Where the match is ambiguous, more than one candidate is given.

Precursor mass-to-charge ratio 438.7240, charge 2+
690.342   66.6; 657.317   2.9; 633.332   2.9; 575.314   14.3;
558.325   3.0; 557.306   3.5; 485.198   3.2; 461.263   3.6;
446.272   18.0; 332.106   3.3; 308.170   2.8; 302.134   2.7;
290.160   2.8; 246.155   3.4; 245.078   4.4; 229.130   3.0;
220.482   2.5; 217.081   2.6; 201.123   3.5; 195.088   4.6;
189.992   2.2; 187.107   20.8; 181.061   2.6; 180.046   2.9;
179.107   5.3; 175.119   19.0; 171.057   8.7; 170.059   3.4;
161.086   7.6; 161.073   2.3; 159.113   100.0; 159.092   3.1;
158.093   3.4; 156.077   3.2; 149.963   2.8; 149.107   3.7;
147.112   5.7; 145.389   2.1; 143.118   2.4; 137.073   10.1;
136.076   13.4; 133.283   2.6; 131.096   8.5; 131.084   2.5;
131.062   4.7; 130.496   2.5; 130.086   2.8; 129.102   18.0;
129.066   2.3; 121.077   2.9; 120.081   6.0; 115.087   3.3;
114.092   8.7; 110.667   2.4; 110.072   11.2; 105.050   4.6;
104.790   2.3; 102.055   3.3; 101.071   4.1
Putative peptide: SVDESLAR
Estimated confidence: 99%
Could also be: nothing close
Modified residues: none
Elemental formula: C35H61N11O15
Precursor mass error: -1.6 ppm
Intensity explained: 58%
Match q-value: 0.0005
Peak annotations:
690.342   66.6 (y6); 657.317   2.9 (?); 633.332   2.9 (?); 575.314   14.3 (y5);
558.325   3.0 (?); 557.306   3.5 (y5-H2O); 485.198   3.2 (?); 461.263   3.6 (?);
446.272   18.0 (y4); 332.106   3.3 (internal DES); 308.170   2.8 (?); 302.134   2.7 (b3);
290.160   2.8 (?); 246.155   3.4 (y2); 245.078   4.4 (internal DE); 229.130   3.0 (y2-NH3);
220.482   2.5 (?); 217.081   2.6 (internal ES); 201.123   3.5 (internal SL); 195.088   4.6 (?);
189.992   2.2 (?); 187.107   20.8 (b2); 181.061   2.6 (?); 180.046   2.9 (?);
179.107   5.3 (?); 175.119   19.0 (y1); 171.057   8.7 (?); 170.059   3.4 (?);
161.086   7.6 (?); 161.073   2.3 (?); 159.113   100.0 (a2); 159.092   3.1 (?);
158.093   3.4 (y1-NH3); 156.077   3.2 (?); 149.963   2.8 (?); 149.107   3.7 (?);
147.112   5.7 (?); 145.389   2.1 (?); 143.118   2.4 (?); 137.073   10.1 (?);
136.076   13.4 (?); 133.283   2.6 (?); 131.096   8.5 (?); 131.084   2.5 (?);
131.062   4.7 (?); 130.496   2.5 (?); 130.086   2.8 (?); 129.102   18.0 (?);
129.066   2.3 (?); 121.077   2.9 (?); 120.081   6.0 (?); 115.087   3.3 (?);
114.092   8.7 (?); 110.667   2.4 (?); 110.072   11.2 (?); 105.050   4.6 (?);
104.790   2.3 (?); 102.055   3.3 (imm(E)); 101.071   4.1 (?)

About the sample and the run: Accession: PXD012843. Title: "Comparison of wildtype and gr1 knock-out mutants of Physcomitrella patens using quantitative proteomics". The sample analysed here came from Physcomitrium patens. Sample details: material: protonema; treatment: high light; time: 1 h; mixed genotypes: wild type background (plastid roGFP2 sensor line) and gr1 knockout. Protein digestion was performed with trypsin. Acquired on Q Exactive with HCD.